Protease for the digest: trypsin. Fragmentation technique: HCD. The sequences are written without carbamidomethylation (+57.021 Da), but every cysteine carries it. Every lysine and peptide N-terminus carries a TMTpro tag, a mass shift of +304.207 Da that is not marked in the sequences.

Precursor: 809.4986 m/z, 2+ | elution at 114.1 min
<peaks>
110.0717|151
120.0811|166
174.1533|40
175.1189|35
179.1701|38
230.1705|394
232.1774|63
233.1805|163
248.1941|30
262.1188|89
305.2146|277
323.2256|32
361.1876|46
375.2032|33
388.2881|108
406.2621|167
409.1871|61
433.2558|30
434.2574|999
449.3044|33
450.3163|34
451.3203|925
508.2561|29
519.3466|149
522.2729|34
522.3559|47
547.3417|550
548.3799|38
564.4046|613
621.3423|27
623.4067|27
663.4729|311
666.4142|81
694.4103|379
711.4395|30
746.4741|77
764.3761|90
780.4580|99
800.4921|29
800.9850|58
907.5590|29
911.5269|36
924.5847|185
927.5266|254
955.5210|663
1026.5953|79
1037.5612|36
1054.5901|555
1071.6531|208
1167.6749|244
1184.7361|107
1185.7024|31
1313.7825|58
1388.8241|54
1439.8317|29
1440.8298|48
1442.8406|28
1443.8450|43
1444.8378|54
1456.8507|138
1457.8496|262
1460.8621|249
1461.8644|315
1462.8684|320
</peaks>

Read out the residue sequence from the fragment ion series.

Precursor: m/z 809.4986; charge: 2+; neutral mass: 1616.983 Da.

y series, C-terminal end first, starting from the mass of water plus a proton (19.018):
y1 451.3203: +432.3025 = K(+304.21)
y2 564.4046: +113.0843 = L/I
y3 663.4729: +99.0683 = V
y5 924.5847: +261.1118 = a gap that may be F + N (this step gives no order)
y6 1071.6531: +147.0684 = F
y7 1184.7361: +113.0830 = L/I
Final y -> MH+: 433.25 = E with the terminal +304.21

b-ion ladder, read starting at the N-terminus, from a single proton (1.007):
b1 434.2574: +433.2501 = E with the terminal +304.21
b2 547.3417: +113.0843 = L/I
b3 694.4103: +147.0686 = F
b5 955.5210: +261.1107 = a gap that may be F + N (this step gives no order)
b6 1054.5901: +99.0691 = V
b7 1167.6749: +113.0848 = L/I
Step from the last b ion to MH+ less water: 432.30 = K(+304.21)

These singly charged ions give only part of the sequence: ELF(261.1107 Da)VLK. I and L are not distinguished.

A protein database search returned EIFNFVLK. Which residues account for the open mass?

- NF: calculated 261.111, observed 261.1107
The peptide's calculated mass is 1616.979 Da.

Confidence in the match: very strong
Ions assigned:
y1	451.3203
y2	564.4046
y3	663.4729
y5	924.5847
y6	1071.6531
y7	1184.7361
b1	434.2574
b2	547.3417
b3	694.4103
b5	955.5210
b6	1054.5901
b7	1167.6749
y5-NH3	907.5590
b6-NH3	1037.5612
a1	406.2621
a2	519.3466
a3	666.4142
a5	927.5266
a6	1026.5953
p-H2O²⁺	800.4921
p-NH3²⁺	800.9850
int. FN	262.1188
int. NFV	361.1876
int. IFN	375.2032
int. FNF	409.1871
int. FNFV	508.2561
int. IFNF	522.2729
imm(F)	120.0811
cleaved tag	305.2146